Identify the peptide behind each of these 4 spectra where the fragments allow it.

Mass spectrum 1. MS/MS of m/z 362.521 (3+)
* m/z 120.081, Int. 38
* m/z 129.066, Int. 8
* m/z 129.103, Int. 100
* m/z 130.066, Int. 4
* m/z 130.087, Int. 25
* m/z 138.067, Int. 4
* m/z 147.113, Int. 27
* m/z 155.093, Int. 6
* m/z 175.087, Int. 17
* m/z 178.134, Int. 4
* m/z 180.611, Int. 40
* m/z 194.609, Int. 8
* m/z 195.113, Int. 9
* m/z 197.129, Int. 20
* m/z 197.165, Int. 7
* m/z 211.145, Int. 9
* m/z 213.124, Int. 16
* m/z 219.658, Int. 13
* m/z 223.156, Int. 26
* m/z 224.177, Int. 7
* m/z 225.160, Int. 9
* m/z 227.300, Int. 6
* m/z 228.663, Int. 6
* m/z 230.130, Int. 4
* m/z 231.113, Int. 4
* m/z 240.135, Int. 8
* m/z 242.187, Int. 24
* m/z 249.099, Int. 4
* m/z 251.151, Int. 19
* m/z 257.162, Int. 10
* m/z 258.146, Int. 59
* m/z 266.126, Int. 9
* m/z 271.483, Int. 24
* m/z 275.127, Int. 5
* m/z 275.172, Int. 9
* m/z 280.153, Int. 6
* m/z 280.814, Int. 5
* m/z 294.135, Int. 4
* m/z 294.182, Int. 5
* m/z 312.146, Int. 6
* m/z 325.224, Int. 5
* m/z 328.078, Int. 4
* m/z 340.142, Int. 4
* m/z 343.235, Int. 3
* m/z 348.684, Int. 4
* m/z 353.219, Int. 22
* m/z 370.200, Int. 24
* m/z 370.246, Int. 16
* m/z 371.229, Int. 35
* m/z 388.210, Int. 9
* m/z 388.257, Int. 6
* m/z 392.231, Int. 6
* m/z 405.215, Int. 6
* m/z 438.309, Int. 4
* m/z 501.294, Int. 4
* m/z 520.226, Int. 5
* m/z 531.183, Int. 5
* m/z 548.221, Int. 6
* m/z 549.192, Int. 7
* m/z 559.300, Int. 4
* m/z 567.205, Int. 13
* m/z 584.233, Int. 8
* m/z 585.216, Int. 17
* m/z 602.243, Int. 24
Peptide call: KLEID[Dehydrated]DDQK
Conf.: speculative
Other candidates: KLEIDD[Dehydrated]DQK (speculative); KLEIDDD[Dehydrated]QK (speculative)
Localization is not certain.
Fragment annotation (best match):
* m/z 120.081, Int. 38 unassigned
* m/z 129.066, Int. 8 unassigned
* m/z 129.103, Int. 100 y1-H2O
* m/z 130.066, Int. 4 unassigned
* m/z 130.087, Int. 25 y1-NH3
* m/z 138.067, Int. 4 unassigned
* m/z 147.113, Int. 27 y1
* m/z 155.093, Int. 6 unassigned
* m/z 175.087, Int. 17 unassigned
* m/z 178.134, Int. 4 unassigned
* m/z 180.611, Int. 40 unassigned
* m/z 194.609, Int. 8 unassigned
* m/z 195.113, Int. 9 unassigned
* m/z 197.129, Int. 20 unassigned
* m/z 197.165, Int. 7 unassigned
* m/z 211.145, Int. 9 unassigned
* m/z 213.124, Int. 16 unassigned
* m/z 219.658, Int. 13 unassigned
* m/z 223.156, Int. 26 unassigned
* m/z 224.177, Int. 7 b2-H2O
* m/z 225.160, Int. 9 b2-NH3
* m/z 227.300, Int. 6 unassigned
* m/z 228.663, Int. 6 unassigned
* m/z 230.130, Int. 4 unassigned
* m/z 231.113, Int. 4 unassigned
* m/z 240.135, Int. 8 unassigned
* m/z 242.187, Int. 24 b2
* m/z 249.099, Int. 4 unassigned
* m/z 251.151, Int. 19 unassigned
* m/z 257.162, Int. 10 y2-H2O
* m/z 258.146, Int. 59 y2-NH3
* m/z 266.126, Int. 9 unassigned
* m/z 271.483, Int. 24 unassigned
* m/z 275.127, Int. 5 unassigned
* m/z 275.172, Int. 9 y2
* m/z 280.153, Int. 6 unassigned
* m/z 280.814, Int. 5 unassigned
* m/z 294.135, Int. 4 unassigned
* m/z 294.182, Int. 5 unassigned
* m/z 312.146, Int. 6 unassigned
* m/z 325.224, Int. 5 unassigned
* m/z 328.078, Int. 4 internal-D[Dehydrated]DD
* m/z 340.142, Int. 4 unassigned
* m/z 343.235, Int. 3 a3
* m/z 348.684, Int. 4 b6^2
* m/z 353.219, Int. 22 b3-H2O
* m/z 370.200, Int. 24 unassigned
* m/z 370.246, Int. 16 unassigned
* m/z 371.229, Int. 35 b3
* m/z 388.210, Int. 9 unassigned
* m/z 388.257, Int. 6 unassigned
* m/z 392.231, Int. 6 unassigned
* m/z 405.215, Int. 6 unassigned
* m/z 438.309, Int. 4 unassigned
* m/z 501.294, Int. 4 unassigned
* m/z 520.226, Int. 5 unassigned
* m/z 531.183, Int. 5 unassigned
* m/z 548.221, Int. 6 unassigned
* m/z 549.192, Int. 7 unassigned
* m/z 559.300, Int. 4 unassigned
* m/z 567.205, Int. 13 unassigned
* m/z 584.233, Int. 8 y5-H2O
* m/z 585.216, Int. 17 y5-NH3
* m/z 602.243, Int. 24 y5

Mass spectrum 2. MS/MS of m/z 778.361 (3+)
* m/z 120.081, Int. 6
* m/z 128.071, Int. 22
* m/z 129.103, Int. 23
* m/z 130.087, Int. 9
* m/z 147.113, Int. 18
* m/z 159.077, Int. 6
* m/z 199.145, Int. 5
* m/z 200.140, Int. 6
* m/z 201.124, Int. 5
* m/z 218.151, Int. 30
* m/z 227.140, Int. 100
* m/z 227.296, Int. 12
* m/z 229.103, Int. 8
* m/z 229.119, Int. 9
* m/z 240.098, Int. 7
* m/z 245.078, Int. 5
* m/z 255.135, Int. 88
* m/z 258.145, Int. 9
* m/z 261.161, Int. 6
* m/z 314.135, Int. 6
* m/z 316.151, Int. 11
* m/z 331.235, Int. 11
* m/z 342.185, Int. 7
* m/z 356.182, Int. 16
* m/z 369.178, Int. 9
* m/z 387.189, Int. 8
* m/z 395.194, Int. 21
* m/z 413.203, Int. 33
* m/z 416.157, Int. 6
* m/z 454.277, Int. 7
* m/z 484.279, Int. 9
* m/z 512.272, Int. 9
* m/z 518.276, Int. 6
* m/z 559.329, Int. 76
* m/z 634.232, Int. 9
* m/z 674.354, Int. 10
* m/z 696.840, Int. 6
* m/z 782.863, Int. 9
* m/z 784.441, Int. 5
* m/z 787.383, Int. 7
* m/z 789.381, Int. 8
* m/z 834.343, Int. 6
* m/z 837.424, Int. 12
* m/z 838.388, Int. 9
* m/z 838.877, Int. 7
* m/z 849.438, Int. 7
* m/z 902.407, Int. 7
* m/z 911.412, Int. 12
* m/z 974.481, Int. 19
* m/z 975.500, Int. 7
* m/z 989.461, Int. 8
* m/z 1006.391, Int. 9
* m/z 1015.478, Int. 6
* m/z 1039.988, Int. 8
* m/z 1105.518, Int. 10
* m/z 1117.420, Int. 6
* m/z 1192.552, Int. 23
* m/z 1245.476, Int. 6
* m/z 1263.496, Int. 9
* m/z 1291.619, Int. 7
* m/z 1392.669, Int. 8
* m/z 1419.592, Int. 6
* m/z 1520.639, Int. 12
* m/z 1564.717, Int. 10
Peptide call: [Delta:H(2)C(2)]-VETGVEQGDTVSMHYDPMIAK
Conf.: good
Modified residues: an acetaldehyde adduct on the N-terminus
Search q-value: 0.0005
Fragment annotation:
* m/z 120.081, Int. 6 unassigned
* m/z 128.071, Int. 22 unassigned
* m/z 129.103, Int. 23 y1-H2O
* m/z 130.087, Int. 9 y1-NH3
* m/z 147.113, Int. 18 y1
* m/z 159.077, Int. 6 internal-TG
* m/z 199.145, Int. 5 unassigned
* m/z 200.140, Int. 6 y2-H2O
* m/z 201.124, Int. 5 y2-NH3
* m/z 218.151, Int. 30 y2
* m/z 227.140, Int. 100 a2
* m/z 227.296, Int. 12 unassigned
* m/z 229.103, Int. 8 internal-PM
* m/z 229.119, Int. 9 internal-VE
* m/z 240.098, Int. 7 unassigned
* m/z 245.078, Int. 5 unassigned
* m/z 255.135, Int. 88 b2
* m/z 258.145, Int. 9 internal-TGV
* m/z 261.161, Int. 6 unassigned
* m/z 314.135, Int. 6 unassigned
* m/z 316.151, Int. 11 internal-DTV
* m/z 331.235, Int. 11 y3
* m/z 342.185, Int. 7 internal-PMI
* m/z 356.182, Int. 16 b3
* m/z 369.178, Int. 9 unassigned
* m/z 387.189, Int. 8 internal-ETGV
* m/z 395.194, Int. 21 b4-H2O
* m/z 413.203, Int. 33 b4
* m/z 416.157, Int. 6 internal-HYD
* m/z 454.277, Int. 7 unassigned
* m/z 484.279, Int. 9 a5
* m/z 512.272, Int. 9 b5
* m/z 518.276, Int. 6 unassigned
* m/z 559.329, Int. 76 y5
* m/z 634.232, Int. 9 unassigned
* m/z 674.354, Int. 10 y6
* m/z 696.840, Int. 6 y12^2
* m/z 782.863, Int. 9 y14^2
* m/z 784.441, Int. 5 unassigned
* m/z 787.383, Int. 7 unassigned
* m/z 789.381, Int. 8 unassigned
* m/z 834.343, Int. 6 unassigned
* m/z 837.424, Int. 12 y7
* m/z 838.388, Int. 9 unassigned
* m/z 838.877, Int. 7 unassigned
* m/z 849.438, Int. 7 unassigned
* m/z 902.407, Int. 7 y16-H2O^2
* m/z 911.412, Int. 12 y16^2
* m/z 974.481, Int. 19 y8
* m/z 975.500, Int. 7 unassigned
* m/z 989.461, Int. 8 y18^2
* m/z 1006.391, Int. 9 unassigned
* m/z 1015.478, Int. 6 unassigned
* m/z 1039.988, Int. 8 y19^2
* m/z 1105.518, Int. 10 y9
* m/z 1117.420, Int. 6 unassigned
* m/z 1192.552, Int. 23 y10
* m/z 1245.476, Int. 6 unassigned
* m/z 1263.496, Int. 9 unassigned
* m/z 1291.619, Int. 7 y11
* m/z 1392.669, Int. 8 y12
* m/z 1419.592, Int. 6 unassigned
* m/z 1520.639, Int. 12 unassigned
* m/z 1564.717, Int. 10 y14

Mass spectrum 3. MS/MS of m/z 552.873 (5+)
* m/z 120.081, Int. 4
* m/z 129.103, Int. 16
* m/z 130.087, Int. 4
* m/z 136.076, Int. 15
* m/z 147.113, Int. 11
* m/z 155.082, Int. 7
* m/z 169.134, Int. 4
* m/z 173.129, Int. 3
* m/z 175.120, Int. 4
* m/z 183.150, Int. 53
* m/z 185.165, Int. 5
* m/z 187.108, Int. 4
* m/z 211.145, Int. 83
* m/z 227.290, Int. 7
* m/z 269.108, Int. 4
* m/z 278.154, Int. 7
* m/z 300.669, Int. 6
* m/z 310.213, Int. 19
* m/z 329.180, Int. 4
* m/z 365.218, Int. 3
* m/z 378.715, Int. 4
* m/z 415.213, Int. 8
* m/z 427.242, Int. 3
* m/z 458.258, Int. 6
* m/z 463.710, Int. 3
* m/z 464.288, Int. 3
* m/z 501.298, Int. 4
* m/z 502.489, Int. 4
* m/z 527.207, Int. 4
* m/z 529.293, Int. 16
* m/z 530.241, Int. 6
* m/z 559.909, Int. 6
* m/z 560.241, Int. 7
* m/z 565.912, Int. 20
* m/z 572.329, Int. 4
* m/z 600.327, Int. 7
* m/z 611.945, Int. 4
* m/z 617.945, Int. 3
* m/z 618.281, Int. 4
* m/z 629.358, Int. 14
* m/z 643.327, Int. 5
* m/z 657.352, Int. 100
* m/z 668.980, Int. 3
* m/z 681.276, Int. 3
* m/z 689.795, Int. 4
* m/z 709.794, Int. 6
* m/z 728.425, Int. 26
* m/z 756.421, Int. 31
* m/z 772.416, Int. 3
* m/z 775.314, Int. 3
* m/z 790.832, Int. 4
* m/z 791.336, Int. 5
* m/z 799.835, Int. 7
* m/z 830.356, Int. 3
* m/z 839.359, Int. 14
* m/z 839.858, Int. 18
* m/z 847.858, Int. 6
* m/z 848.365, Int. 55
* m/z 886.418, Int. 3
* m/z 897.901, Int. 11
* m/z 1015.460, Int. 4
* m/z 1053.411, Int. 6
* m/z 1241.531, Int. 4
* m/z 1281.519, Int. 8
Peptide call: RIMGAAGVPLVPGYH[Oxidation]GH[Oxidation]EQDIDHMK
Conf.: fair
Fragment annotation:
* m/z 120.081, Int. 4 unassigned
* m/z 129.103, Int. 16 y1-H2O
* m/z 130.087, Int. 4 y1-NH3
* m/z 136.076, Int. 15 Y immonium
* m/z 147.113, Int. 11 y1
* m/z 155.082, Int. 7 internal-PG
* m/z 169.134, Int. 4 unassigned
* m/z 173.129, Int. 3 unassigned
* m/z 175.120, Int. 4 unassigned
* m/z 183.150, Int. 53 internal-PL-CO
* m/z 185.165, Int. 5 unassigned
* m/z 187.108, Int. 4 unassigned
* m/z 211.145, Int. 83 internal-PL
* m/z 227.290, Int. 7 unassigned
* m/z 269.108, Int. 4 internal-HM
* m/z 278.154, Int. 7 y2
* m/z 300.669, Int. 6 b6^2
* m/z 310.213, Int. 19 internal-VPL
* m/z 329.180, Int. 4 b7^2
* m/z 365.218, Int. 3 unassigned
* m/z 378.715, Int. 4 b8^2
* m/z 415.213, Int. 8 y3
* m/z 427.242, Int. 3 b9^2
* m/z 458.258, Int. 6 b4
* m/z 463.710, Int. 3 unassigned
* m/z 464.288, Int. 3 internal-PLVPG
* m/z 501.298, Int. 4 a5
* m/z 502.489, Int. 4 unassigned
* m/z 527.207, Int. 4 unassigned
* m/z 529.293, Int. 16 b5
* m/z 530.241, Int. 6 y4
* m/z 559.909, Int. 6 unassigned
* m/z 560.241, Int. 7 unassigned
* m/z 565.912, Int. 20 y14^3
* m/z 572.329, Int. 4 unassigned
* m/z 600.327, Int. 7 b6
* m/z 611.945, Int. 4 unassigned
* m/z 617.945, Int. 3 unassigned
* m/z 618.281, Int. 4 unassigned
* m/z 629.358, Int. 14 a7
* m/z 643.327, Int. 5 y5
* m/z 657.352, Int. 100 b7
* m/z 668.980, Int. 3 y17^3
* m/z 681.276, Int. 3 y11-NH3^2
* m/z 689.795, Int. 4 y11^2
* m/z 709.794, Int. 6 unassigned
* m/z 728.425, Int. 26 a8
* m/z 756.421, Int. 31 b8
* m/z 772.416, Int. 3 unassigned
* m/z 775.314, Int. 3 unassigned
* m/z 790.832, Int. 4 y13-H2O^2
* m/z 791.336, Int. 5 y13-H2O^2 M+1
* m/z 799.835, Int. 7 y13^2
* m/z 830.356, Int. 3 unassigned
* m/z 839.359, Int. 14 y14-H2O^2
* m/z 839.858, Int. 18 y14-NH3^2
* m/z 847.858, Int. 6 unassigned
* m/z 848.365, Int. 55 y14^2
* m/z 886.418, Int. 3 y7
* m/z 897.901, Int. 11 y15^2
* m/z 1015.460, Int. 4 y8
* m/z 1053.411, Int. 6 unassigned
* m/z 1241.531, Int. 4 unassigned
* m/z 1281.519, Int. 8 unassigned

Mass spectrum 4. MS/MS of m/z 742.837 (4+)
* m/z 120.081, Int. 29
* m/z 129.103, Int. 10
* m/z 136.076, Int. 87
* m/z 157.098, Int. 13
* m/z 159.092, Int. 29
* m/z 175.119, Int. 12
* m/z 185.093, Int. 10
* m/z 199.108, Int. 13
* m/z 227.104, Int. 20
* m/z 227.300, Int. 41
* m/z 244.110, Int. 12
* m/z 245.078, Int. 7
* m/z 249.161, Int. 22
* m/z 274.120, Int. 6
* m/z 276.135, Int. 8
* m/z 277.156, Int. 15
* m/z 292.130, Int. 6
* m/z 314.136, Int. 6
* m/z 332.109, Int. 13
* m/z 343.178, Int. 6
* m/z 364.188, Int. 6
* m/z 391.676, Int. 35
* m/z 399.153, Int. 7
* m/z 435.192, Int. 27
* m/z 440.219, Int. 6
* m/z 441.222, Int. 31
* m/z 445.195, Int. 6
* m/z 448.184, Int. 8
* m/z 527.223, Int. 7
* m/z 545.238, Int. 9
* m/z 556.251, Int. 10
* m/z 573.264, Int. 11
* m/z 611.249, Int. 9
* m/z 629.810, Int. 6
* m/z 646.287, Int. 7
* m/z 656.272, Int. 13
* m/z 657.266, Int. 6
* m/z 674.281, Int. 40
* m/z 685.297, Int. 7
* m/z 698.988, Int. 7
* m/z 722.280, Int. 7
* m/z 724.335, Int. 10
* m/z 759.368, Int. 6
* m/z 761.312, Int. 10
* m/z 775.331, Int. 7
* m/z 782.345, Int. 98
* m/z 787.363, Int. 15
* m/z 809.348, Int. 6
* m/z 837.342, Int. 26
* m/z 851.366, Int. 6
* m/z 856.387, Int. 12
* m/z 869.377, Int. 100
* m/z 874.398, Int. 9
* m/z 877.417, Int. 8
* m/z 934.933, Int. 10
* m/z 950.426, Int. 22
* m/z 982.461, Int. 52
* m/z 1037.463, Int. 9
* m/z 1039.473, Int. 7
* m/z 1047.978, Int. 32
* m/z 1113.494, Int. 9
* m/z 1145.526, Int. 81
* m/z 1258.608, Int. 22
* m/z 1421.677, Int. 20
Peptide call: VGWSDEISPEN[Deamidated]GFQYIYLSPEDHER
Conf.: firm
Modified residues: deamidation on N11
Fragment annotation:
* m/z 120.081, Int. 29 F immonium
* m/z 129.103, Int. 10 a2
* m/z 136.076, Int. 87 Y immonium
* m/z 157.098, Int. 13 b2
* m/z 159.092, Int. 29 W immonium
* m/z 175.119, Int. 12 y1
* m/z 185.093, Int. 10 internal-SP
* m/z 199.108, Int. 13 internal-PE-CO
* m/z 227.104, Int. 20 internal-PE
* m/z 227.300, Int. 41 unassigned
* m/z 244.110, Int. 12 internal-GW
* m/z 245.078, Int. 7 internal-DE
* m/z 249.161, Int. 22 internal-YI-CO
* m/z 274.120, Int. 6 internal-WS
* m/z 276.135, Int. 8 internal-FQ
* m/z 277.156, Int. 15 internal-YI
* m/z 292.130, Int. 6 internal-QY
* m/z 314.136, Int. 6 internal-SPE
* m/z 332.109, Int. 13 internal-SDE
* m/z 343.178, Int. 6 b3
* m/z 364.188, Int. 6 internal-YLS
* m/z 391.676, Int. 35 y6^2
* m/z 399.153, Int. 7 internal-PEN[Deamidated]G
* m/z 435.192, Int. 27 y7^2
* m/z 440.219, Int. 6 internal-YIY
* m/z 441.222, Int. 31 y3
* m/z 445.195, Int. 6 internal-SDEI
* m/z 448.184, Int. 8 internal-N[Deamidated]GFQ
* m/z 527.223, Int. 7 b5-H2O
* m/z 545.238, Int. 9 b5
* m/z 556.251, Int. 10 y4
* m/z 573.264, Int. 11 y9^2
* m/z 611.249, Int. 9 unassigned
* m/z 629.810, Int. 6 y10^2
* m/z 646.287, Int. 7 a6
* m/z 656.272, Int. 13 b6-H2O
* m/z 657.266, Int. 6 unassigned
* m/z 674.281, Int. 40 b6
* m/z 685.297, Int. 7 y5
* m/z 698.988, Int. 7 y17^3
* m/z 722.280, Int. 7 unassigned
* m/z 724.335, Int. 10 unassigned
* m/z 759.368, Int. 6 a7
* m/z 761.312, Int. 10 unassigned
* m/z 775.331, Int. 7 unassigned
* m/z 782.345, Int. 98 y6
* m/z 787.363, Int. 15 b7
* m/z 809.348, Int. 6 unassigned
* m/z 837.342, Int. 26 unassigned
* m/z 851.366, Int. 6 y7-H2O
* m/z 856.387, Int. 12 b8-H2O
* m/z 869.377, Int. 100 y7
* m/z 874.398, Int. 9 b8
* m/z 877.417, Int. 8 y14^2
* m/z 934.933, Int. 10 y15^2
* m/z 950.426, Int. 22 unassigned
* m/z 982.461, Int. 52 y8
* m/z 1037.463, Int. 9 unassigned
* m/z 1039.473, Int. 7 y17-NH3^2
* m/z 1047.978, Int. 32 y17^2
* m/z 1113.494, Int. 9 unassigned
* m/z 1145.526, Int. 81 y9
* m/z 1258.608, Int. 22 y10
* m/z 1421.677, Int. 20 y11

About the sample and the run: The origin of the sample is Arabidopsis thaliana. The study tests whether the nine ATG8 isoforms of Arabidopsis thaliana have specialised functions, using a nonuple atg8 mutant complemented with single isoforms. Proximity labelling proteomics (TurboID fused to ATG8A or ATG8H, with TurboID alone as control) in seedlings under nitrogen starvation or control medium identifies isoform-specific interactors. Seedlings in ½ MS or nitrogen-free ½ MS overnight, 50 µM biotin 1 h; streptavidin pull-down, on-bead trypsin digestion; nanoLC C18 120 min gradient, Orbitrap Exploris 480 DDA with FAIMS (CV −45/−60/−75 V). Sample details: strain: Col-0; material: seedlings, 7-day-old; extract: streptavidin pull-down of biotinylated proteins, on-bead trypsin digest. The digestion used trypsin. Fragmentation by HCD; spectra measured on Orbitrap Exploris 480.